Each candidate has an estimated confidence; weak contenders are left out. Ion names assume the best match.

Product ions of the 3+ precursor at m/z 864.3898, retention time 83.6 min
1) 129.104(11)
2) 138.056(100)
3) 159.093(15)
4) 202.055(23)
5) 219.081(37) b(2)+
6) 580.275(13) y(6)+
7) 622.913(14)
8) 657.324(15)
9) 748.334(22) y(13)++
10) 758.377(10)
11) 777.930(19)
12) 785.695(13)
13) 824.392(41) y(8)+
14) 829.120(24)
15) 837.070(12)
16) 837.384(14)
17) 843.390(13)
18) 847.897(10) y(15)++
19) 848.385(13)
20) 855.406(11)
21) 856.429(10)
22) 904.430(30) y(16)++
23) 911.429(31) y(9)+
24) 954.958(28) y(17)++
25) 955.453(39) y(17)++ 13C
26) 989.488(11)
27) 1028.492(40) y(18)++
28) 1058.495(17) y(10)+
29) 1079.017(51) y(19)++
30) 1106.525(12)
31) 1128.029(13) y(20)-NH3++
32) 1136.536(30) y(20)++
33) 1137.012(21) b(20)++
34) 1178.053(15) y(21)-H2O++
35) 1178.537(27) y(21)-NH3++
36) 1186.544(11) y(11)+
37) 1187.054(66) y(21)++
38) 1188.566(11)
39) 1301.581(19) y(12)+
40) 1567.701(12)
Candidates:
- AM[Oxidation]TDTFTLQAH[Carbamidomethyl]DQFSPFSSSSGR, probability 85%
Modified residues: oxidation on M2 and carbamidomethylation on H11 | Precursor mass error: +3.1 ppm | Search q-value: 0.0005 | Protein's organism: Homo sapiens

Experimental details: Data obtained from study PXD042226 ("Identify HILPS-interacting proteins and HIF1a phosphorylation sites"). This sample is of Homo sapiens origin. Recorded for this sample: material: RNA pull-down eluate; treatment: bait: biotinylated antisense HILPS RNA (control). Proteins were digested with trypsin. Instrument: Q Exactive, HCD.